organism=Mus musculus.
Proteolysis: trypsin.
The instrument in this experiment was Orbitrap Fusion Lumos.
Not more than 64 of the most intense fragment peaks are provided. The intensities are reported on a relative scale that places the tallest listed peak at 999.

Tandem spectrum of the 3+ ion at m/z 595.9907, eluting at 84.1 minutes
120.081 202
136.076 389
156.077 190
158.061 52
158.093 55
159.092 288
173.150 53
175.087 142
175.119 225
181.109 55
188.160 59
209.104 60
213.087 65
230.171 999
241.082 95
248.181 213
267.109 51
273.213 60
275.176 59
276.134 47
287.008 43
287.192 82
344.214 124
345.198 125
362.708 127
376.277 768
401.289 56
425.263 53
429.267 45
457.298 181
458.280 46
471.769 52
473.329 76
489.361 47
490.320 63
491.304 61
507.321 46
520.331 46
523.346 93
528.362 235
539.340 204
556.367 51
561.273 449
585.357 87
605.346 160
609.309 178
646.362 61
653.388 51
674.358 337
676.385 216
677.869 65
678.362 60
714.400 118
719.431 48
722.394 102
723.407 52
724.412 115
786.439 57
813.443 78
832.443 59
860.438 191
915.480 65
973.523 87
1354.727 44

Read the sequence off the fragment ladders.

Since the precursor at m/z 595.9907 has charge 3+, its neutral mass is 1784.950 Da.

Reading the y ions from the C-terminus, with water plus a proton (19.018) as the start:
y1 376.277: +357.259 = K(+229.16)
y2 491.304: +115.027 = D
y3 605.346: +114.042 = N
y4 676.385: +71.039 = A
y5 813.443: +137.058 = H
Last y ion to MH+: 972.51 = residues left unassigned

The b ions, taken from the N-terminus, build up from a proton (1.007):
b1 345.198: +344.191 = D with the terminal +229.16
b3 561.273: +216.075 = a gap consistent with D + T, or E + S
b4 674.358: +113.085 = L/I
b5 860.438: +186.080 = W
b6 973.523: +113.085 = L/I

The steps fix (+229.16)-D{216.075}LWLHANDK(+229.16), where a mass stands for residues that they leave open. L stands for leucine or isoleucine, which have the same mass.

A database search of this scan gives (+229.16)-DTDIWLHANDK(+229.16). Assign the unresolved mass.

- TD: calculated 216.075, observed 216.075
Total: 1784.946 Da calculated, 1784.950 Da from the precursor.

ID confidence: 0.99
Fragment matches: immonium W at 159.09, intact tag at 230.17, b1 at 345.20, y1 at 376.28, y2 at 491.30, b3 at 561.27, y3 at 605.35, a4 at 646.36, b4 at 674.36, y4 at 676.39, y5 at 813.44, a5 at 832.44, b5 at 860.44, b6 at 973.52